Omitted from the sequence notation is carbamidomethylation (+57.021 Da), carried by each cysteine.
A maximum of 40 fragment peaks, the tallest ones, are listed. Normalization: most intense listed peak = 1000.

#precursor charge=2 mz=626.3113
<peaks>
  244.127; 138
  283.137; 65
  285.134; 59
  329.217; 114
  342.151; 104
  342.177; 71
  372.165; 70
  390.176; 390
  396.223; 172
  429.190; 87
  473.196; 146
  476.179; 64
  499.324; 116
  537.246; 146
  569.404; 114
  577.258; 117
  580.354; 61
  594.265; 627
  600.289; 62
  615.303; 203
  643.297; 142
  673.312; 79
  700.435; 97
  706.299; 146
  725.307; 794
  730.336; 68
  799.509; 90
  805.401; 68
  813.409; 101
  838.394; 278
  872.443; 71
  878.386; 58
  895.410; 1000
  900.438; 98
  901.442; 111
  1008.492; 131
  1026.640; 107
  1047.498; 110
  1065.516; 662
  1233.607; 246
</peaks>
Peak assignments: {"390.176": "y3 +HSF", "537.246": "y4 +F", "594.265": "y5 +G", "725.307": "y6 +M", "838.394": "y7 +L", "895.410": "y8 +G", "1008.492": "y9 +L", "1065.516": "y10 +G", "244.127": "b3 +SVG", "372.165": "y3-H2O", "1047.498": "y10-H2O", "396.223": "b5-H2O", "285.134": "int FH", "473.196": "int MGFH"}
Matches:
* SVGLGLMGFHSF - 99%
Mods: none; Elemental formula: C58H86N14O15S; Theoretical neutral mass: 1250.6118 Da; Intensity explained: 64%; Bond coverage: 8 of 11; Protein's organism: Caulobacter vibrioides; Observed mass: 1250.608 Da; Peptide ends: one end was not made by the enzyme

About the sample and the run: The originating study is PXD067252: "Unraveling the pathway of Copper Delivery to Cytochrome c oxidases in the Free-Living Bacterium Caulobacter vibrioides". In terms of species, the sample is from Caulobacter vibrioides NA1000. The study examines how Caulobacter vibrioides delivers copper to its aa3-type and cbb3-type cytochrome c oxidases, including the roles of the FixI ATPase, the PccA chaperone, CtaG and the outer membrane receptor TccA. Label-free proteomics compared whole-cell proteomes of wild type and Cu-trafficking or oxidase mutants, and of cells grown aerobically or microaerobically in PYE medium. Conditions of this sample: strain: NA1000; material: whole cells. enzyme=trypsin. Instrument used: timsTOF Pro.